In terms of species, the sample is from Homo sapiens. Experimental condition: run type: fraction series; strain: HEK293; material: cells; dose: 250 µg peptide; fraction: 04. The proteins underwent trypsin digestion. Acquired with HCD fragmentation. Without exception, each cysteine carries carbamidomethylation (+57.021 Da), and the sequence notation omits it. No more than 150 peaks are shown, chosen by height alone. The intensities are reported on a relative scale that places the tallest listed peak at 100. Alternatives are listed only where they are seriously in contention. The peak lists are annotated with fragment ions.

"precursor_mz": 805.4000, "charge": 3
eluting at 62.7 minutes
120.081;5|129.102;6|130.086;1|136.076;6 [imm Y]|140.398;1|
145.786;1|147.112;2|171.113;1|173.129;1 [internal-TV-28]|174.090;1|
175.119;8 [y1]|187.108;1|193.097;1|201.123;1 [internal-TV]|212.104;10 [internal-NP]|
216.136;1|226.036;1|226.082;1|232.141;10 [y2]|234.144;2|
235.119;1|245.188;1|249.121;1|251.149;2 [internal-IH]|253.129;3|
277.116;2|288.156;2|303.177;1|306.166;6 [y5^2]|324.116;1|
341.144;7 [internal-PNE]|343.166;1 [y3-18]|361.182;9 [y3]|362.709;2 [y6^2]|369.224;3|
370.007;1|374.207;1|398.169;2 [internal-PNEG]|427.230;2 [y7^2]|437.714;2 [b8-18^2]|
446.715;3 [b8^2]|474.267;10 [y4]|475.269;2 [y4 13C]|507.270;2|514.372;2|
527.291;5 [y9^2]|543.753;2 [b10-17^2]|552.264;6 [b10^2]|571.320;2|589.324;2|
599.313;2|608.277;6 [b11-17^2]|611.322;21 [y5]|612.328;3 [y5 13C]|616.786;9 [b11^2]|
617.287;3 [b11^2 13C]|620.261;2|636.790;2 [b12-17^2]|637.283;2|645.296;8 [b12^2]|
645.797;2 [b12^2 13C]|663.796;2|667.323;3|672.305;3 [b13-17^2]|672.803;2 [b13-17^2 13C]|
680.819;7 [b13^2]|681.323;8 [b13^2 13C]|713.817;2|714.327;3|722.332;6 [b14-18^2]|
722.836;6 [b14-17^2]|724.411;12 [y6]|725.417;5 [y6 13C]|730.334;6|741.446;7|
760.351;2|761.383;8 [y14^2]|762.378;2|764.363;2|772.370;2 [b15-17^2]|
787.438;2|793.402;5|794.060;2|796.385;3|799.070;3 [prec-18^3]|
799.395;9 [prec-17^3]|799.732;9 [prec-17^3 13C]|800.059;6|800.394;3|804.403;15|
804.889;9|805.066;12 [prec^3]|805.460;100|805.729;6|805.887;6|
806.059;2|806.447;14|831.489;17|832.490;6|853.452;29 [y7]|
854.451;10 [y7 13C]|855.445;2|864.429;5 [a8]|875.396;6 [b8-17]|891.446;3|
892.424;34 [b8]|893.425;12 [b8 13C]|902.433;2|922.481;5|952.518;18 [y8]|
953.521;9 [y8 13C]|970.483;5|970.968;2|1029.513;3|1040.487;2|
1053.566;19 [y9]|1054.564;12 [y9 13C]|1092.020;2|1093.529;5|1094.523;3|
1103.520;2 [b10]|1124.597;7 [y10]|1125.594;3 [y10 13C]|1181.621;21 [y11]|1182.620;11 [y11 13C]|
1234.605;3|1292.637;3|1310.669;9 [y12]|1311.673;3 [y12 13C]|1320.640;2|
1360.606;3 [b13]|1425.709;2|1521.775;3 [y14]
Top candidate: RKGEGYSNPNEGATVEIHLEGR isolated at M+1 [probable]
Molecular formula: C101H161N33O36 | Share of listed intensity explained: 59% | Protein match: Peptidyl-prolyl cis-trans isomerase FKBP5 (FKBP5, Q13451) | Species: Homo sapiens | Measured neutral mass: 2413.178 Da (M+1 peak) | Stretches of unproven order: R1-N8, P9-N10